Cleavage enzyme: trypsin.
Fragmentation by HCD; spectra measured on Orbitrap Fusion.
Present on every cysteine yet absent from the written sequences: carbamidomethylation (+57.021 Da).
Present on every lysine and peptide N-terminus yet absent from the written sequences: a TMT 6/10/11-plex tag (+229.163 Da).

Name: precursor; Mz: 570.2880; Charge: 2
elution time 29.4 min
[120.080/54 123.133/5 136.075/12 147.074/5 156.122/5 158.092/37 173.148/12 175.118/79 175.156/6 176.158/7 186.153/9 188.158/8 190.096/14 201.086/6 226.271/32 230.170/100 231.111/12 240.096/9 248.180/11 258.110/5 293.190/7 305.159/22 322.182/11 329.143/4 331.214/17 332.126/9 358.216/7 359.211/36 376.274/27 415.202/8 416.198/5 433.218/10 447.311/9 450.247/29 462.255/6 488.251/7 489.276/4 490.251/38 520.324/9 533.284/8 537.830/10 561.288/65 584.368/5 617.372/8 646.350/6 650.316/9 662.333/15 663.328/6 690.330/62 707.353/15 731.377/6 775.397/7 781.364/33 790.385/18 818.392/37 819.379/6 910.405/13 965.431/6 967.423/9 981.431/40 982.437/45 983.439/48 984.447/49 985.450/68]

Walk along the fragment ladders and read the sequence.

The uncharged mass of the precursor at m/z 570.2880 (2+) is 1138.561 Da.

y-ion ladder, read starting at the C-terminus, from H2O plus a proton (19.018):
y1 175.118: +156.100 = R
y2 322.182: +147.064 = F
y3 450.247: +128.065 = Q
y5 650.316: +200.069 = a gap that may be A + E (this step gives no order)
y6 781.364: +131.048 = M
Step from the last y ion to MH+: 358.20 = E with the terminal +229.16

Beginning at a proton (1.007), read the b ions from the N-terminus:
b1 359.211: +358.204 = E with the terminal +229.16
b2 490.251: +131.040 = M
b3 561.288: +71.037 = A
b4 690.330: +129.042 = E
b5 818.392: +128.062 = Q
Last b ion to whole peptide (MH+, less water): 303.17 = a gap that may be F + R (this step gives no order)

We match the spectrum to EMAEQFR, calculated mass 1138.564 Da.

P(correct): 0.99
Annotation: 230.170 (tag ion), 175.118 (y1), 561.288 (b3), 690.330 (b4), 120.080 (F immonium), 490.251 (b2), 818.392 (b5), 158.092 (y1-NH3), 359.211 (b1), 781.364 (y6), 450.247 (y3), 305.159 (y2-NH3), 331.214 (a1), 662.333 (a4), 322.182 (y2), 433.218 (y3-NH3), 332.126 (int. MAE), 650.316 (y5), 201.086 (int. AE), 462.255 (a2), 329.143 (int. AEQ)